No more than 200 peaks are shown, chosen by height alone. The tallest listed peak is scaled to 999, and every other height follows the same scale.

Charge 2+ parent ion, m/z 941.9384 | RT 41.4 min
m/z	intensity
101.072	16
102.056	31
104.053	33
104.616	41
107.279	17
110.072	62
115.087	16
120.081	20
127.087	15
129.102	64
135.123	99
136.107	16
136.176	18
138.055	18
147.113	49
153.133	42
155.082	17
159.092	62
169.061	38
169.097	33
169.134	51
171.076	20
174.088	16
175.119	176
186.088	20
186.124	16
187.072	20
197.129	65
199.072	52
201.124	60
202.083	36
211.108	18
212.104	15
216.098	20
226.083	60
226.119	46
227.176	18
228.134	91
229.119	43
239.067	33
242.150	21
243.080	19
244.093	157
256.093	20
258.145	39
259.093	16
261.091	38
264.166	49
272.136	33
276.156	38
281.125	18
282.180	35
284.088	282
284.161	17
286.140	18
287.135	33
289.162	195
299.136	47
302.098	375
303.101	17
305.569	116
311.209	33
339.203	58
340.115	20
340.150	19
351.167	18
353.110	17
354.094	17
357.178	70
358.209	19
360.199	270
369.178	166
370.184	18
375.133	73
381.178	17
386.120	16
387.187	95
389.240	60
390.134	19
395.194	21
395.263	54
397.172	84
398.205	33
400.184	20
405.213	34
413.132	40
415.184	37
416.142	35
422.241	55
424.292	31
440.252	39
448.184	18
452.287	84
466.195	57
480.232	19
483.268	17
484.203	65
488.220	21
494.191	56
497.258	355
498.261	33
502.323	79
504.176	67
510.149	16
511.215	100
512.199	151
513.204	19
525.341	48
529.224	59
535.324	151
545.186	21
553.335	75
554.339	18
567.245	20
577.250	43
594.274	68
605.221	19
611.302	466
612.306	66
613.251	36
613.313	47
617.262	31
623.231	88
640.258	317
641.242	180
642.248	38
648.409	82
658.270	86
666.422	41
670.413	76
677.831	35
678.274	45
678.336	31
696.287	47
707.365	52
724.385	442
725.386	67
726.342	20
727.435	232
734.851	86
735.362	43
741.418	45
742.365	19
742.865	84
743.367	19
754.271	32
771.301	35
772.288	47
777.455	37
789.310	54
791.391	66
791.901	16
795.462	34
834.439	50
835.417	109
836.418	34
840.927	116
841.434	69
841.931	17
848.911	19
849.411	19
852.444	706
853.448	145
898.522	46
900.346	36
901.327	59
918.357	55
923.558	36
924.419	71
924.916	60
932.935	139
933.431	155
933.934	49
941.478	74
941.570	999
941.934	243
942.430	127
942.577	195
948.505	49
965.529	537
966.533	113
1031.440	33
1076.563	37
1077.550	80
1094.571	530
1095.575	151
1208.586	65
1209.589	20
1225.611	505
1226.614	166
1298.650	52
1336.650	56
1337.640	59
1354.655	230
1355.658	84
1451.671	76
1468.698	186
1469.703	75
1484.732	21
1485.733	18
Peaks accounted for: y1 +R 175.119, y2 +N 289.162, y3 +A 360.199, y4 +H 497.258, y5 +N 611.302, y6 +L 724.385, y7 +Q 852.444, y8 +I 965.529, y8++ 483.268, y9 +E 1094.571, y10 +M 1225.611, y11 +E 1354.655, y11++ 677.831, y12 +N 1468.698, y12++ 734.851, y13++ +L 791.391, y14++ +D 848.911, b2 +EG 187.072, b3 +D 302.098, b4 +L 415.184, b5 +N 529.224, b6 +E 658.270, b7 +M 789.310, b8 +E 918.357, b9 +I 1031.440, y2-NH3 272.136, y4-NH3 480.232, y5-NH3 594.274, y6-NH3 707.365, y7-NH3 835.417, y8-NH3 948.505, y9-H2O 1076.563, y9-NH3 1077.550, y10-NH3 1208.586, y11-H2O 1336.650, y11-NH3 1337.640, y12-NH3 1451.671, y12-NH3++ 726.342, b2-H2O 169.061, b3-H2O 284.088, b4-H2O 397.172, b5-H2O 511.215, b5-NH3 512.199, b6-H2O 640.258, b6-NH3 641.242, b7-H2O 771.301, b7-NH3 772.288, b8-H2O 900.346, b8-NH3 901.327, a1 102.056, a4 387.187, p-H2O++ 932.935, p++ 941.934, int(AN) 186.088, int(DL-CO) 201.124, int(NE-CO) 216.098, int(NE-H2O) 226.083, int(LN) 228.134, int(DL) 229.119, int(IQ) 242.150, int(EM-H2O) 243.080, int(NE) 244.093, int(EM) 261.091, int(GDL) 286.140, int(LNE) 357.178, int(NEM) 375.133, int(EME) 390.134, int(GDLN) 400.184, int(LNEM) 488.220, int(NEME) 504.176, imm(Q) 101.072, imm(M) 104.053, imm(H) 110.072, b3 M+1 303.101, y4 M+1 498.261, b5-NH3 M+1 513.204, y5 M+1 612.306, y5 M+2 613.313, b6-NH3 M+1 642.248, y11++ M+1 678.336, y6 M+1 725.386, y7-NH3 M+1 836.418, y14++ M+1 849.411, y7 M+1 853.448, p-H2O++ M+1 933.431, p-H2O++ M+2 933.934, p++ M+1 942.430, y8 M+1 966.533, y9 M+1 1095.575, y10-NH3 M+1 1209.589, y10 M+1 1226.614, y11 M+1 1355.658, y12 M+1 1469.703
Rank 1: EGDLNEMEIQLNHANR - 99%
Mods: none; Formula: C76H123N25O29S; Monoisotopic mass: 1881.8639 Da; Precursor mass error: -0.9 ppm; Matched intensity: 65%; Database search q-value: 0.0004; Order not fixed by the main ion series: E1-G2

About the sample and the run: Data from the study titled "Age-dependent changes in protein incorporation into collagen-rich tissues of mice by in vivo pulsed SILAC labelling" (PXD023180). The biological material was derived from Mus musculus. Experimental condition: treatment: pulsed SILAC heavy lysine diet. Protease used: trypsin. The spectra were recorded with HCD fragmentation.